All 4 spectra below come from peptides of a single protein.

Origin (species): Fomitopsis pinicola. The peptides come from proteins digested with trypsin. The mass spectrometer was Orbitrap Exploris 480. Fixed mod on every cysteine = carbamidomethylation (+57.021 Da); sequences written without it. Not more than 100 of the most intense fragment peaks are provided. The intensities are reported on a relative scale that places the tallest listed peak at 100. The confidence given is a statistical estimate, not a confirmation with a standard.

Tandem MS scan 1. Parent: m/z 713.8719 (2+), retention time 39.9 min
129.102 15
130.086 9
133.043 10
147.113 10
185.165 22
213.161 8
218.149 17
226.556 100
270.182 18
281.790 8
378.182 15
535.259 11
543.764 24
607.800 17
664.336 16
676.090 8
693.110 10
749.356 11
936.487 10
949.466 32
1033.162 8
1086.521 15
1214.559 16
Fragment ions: 147.113 -> y1, 218.149 -> y2, 378.182 -> y3, 749.356 -> y6, 949.466 -> y8, 1086.521 -> y9, 543.764 -> y9^2, 607.800 -> y11^2, 664.336 -> y12^2, 213.161 -> b2, 270.182 -> b3, 936.487 -> b9, 129.102 -> y1-H2O, 130.086 -> y1-NH3, 535.259 -> y9-NH3^2, 185.165 -> a2, 133.043 -> Imm-C(cam)
Ranked matches:
1. VLGAHSIEELCAK | 99%

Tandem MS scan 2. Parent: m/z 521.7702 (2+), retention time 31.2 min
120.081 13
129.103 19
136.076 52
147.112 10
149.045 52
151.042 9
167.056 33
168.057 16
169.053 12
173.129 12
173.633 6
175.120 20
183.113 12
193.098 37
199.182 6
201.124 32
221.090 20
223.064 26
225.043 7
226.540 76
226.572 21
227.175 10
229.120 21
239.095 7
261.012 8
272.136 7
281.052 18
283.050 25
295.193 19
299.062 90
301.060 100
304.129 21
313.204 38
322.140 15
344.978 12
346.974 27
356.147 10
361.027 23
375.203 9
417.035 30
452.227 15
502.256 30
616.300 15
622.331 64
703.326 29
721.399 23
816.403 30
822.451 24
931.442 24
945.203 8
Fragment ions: 175.120 -> y1, 452.227 -> y3, 622.331 -> y5, 721.399 -> y6, 822.451 -> y7, 221.090 -> b2, 322.140 -> b3, 272.136 -> y2-NH3, 304.129 -> b3-H2O, 193.098 -> a2, 136.076 -> Imm-Y
Ranked matches:
1. GYTVVAYNR | 99%

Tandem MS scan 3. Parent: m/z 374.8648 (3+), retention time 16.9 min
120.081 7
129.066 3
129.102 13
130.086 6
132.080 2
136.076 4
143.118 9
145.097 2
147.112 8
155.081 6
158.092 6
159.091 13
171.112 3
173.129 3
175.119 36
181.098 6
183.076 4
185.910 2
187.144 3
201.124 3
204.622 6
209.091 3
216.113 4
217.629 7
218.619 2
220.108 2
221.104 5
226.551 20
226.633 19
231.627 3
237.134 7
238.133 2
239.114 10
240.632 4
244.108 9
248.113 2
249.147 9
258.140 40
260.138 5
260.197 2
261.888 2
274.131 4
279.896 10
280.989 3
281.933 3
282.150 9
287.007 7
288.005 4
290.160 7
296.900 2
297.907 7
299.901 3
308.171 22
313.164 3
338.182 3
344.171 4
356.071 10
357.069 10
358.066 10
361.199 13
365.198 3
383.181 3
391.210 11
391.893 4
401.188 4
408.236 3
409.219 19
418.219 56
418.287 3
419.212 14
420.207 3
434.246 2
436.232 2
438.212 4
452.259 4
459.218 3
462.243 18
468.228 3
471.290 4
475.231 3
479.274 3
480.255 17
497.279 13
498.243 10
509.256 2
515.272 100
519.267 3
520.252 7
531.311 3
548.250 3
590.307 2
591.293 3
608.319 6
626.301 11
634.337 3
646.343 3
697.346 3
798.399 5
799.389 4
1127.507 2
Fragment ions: 175.119 -> y1, 361.199 -> y2, 418.219 -> y3, 515.272 -> y4, 258.140 -> y4^2, 171.112 -> b2, 308.171 -> b3, 409.219 -> b4, 480.255 -> b5, 240.632 -> b5^2, 608.319 -> b6, 158.092 -> y1-NH3, 344.171 -> y2-NH3, 401.188 -> y3-NH3, 498.243 -> y4-NH3, 626.301 -> y5-NH3, 697.346 -> y6-NH3, 468.228 -> y8-NH3^2, 290.160 -> b3-H2O, 391.210 -> b4-H2O, 462.243 -> b5-H2O, 231.627 -> b5-H2O^2, 590.307 -> b6-H2O, 591.293 -> b6-NH3, 143.118 -> a2, 452.259 -> a5, 155.081 -> internal PG, 216.113 -> internal GW-CO, 221.104 -> internal HT-H2O, 237.134 -> internal VH, 239.114 -> internal HT, 244.108 -> internal GW, 338.182 -> internal VHT, 438.212 -> internal HTAQ, 159.091 -> Imm-W
Ranked matches:
1. AVHTAQPGWR | 99%

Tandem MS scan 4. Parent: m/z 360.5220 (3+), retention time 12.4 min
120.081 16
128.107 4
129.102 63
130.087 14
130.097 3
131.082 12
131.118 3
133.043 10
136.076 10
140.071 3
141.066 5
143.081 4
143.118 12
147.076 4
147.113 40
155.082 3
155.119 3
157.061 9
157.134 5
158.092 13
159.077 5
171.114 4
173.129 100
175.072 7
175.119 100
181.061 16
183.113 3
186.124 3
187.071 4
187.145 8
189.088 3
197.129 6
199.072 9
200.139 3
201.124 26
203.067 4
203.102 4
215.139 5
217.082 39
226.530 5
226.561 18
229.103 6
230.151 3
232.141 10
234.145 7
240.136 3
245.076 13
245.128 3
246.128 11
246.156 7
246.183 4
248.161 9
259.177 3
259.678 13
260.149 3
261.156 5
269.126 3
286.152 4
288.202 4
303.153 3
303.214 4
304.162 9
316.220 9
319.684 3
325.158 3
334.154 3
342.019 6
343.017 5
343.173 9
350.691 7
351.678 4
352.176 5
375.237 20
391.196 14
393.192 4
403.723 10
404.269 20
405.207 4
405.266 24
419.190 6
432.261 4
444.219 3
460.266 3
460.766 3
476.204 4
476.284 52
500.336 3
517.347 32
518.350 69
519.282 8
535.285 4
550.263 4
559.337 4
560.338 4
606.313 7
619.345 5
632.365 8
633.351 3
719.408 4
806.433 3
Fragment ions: 175.119 -> y1, 304.162 -> y2, 391.196 -> y3, 519.282 -> y4, 260.149 -> y4^2, 632.365 -> y5, 719.408 -> y6, 806.433 -> y7, 403.723 -> y7^2, 460.266 -> y8^2, 158.092 -> y1-NH3, 286.152 -> y2-H2O, 444.219 -> b8-H2O^2, 133.043 -> a1, 246.128 -> a2, 460.766 -> y8^2+i
Ranked matches:
1. CLSSIKSER | 99%

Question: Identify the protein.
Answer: 6-phosphogluconate dehydrogenase, decarboxylating (FOMPIDRAFT_1021897, S8G1G7, Fomitopsis schrenkii).

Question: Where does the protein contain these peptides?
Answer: GYTVVAYNR (28-36), VLGAHSIEELCAK (54-66), CLSSIKSER (290-298), AVHTAQPGWR (399-408).

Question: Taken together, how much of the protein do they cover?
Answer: covered=41; length=491 residues; coverage=8%